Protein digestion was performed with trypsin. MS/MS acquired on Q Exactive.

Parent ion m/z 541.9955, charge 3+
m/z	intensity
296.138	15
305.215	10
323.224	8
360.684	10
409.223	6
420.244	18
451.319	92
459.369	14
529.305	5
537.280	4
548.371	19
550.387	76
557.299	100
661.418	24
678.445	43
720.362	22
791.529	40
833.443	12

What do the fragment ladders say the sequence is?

Given a precursor m/z of 541.9955 and a charge of 3+, the neutral mass equals 1622.965 Da.

Beginning at water plus a proton (19.018), read the y ions from the C-terminus:
y1 451.319: +432.301 = K(+304.21)
y2 550.387: +99.068 = V
y3 678.445: +128.058 = Q
y4 791.529: +113.084 = L/I
Intact peptide (MH+) less the final y ion: 832.44 = a gap that this step does not resolve

b series read N-terminus first; origin at a proton (1.007):
b1 420.244: +419.237 = D with the terminal +304.21
b2 557.299: +137.055 = H
b3 720.362: +163.063 = Y
b4 833.443: +113.081 = L/I

The match is (tmtpro)-DHYLLQVK(tmtpro) (calculated mass 1622.964 Da). The steps do not tell L from I, so the letters chosen there are not shown by the ladders.

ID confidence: high
Fragment assignments: b2 at 557.299; y1 at 451.319; y2 at 550.387; y3 at 678.445; y4 at 791.529; y3-17 at 661.418; b3 at 720.362; b1 at 420.244; b4 at 833.443; intact tag at 305.215; b3^2 at 360.684; a2 at 529.305